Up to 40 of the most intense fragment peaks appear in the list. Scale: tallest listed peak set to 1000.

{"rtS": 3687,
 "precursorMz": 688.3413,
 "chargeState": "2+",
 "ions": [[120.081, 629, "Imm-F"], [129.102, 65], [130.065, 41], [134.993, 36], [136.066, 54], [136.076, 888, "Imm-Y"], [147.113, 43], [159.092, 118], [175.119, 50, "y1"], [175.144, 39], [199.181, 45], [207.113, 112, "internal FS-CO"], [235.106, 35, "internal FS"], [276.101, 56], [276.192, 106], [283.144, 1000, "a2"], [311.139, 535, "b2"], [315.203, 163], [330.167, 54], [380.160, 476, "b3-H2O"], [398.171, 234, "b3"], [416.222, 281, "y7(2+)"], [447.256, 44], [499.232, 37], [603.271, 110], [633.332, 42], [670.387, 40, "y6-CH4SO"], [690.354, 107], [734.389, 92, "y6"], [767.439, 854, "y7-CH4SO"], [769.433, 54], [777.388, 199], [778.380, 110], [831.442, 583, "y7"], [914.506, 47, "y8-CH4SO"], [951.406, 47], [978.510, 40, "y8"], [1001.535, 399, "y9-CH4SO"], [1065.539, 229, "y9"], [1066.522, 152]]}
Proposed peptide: YFSFPGELLM[Oxidation]R (prob. 0.99)
Explained intensity: 79% | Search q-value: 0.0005 | Observed mass: 1374.668 Da | Order taken from the database: Y1-F2, G6-M10

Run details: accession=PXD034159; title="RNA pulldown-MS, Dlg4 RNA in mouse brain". Source species: Mus musculus. Sample conditions: material: brain lysate; extract: RNA pulldown eluate (biotin elution). Protein digestion was performed with trypsin. The experiment used Q Exactive HF as its mass spectrometer.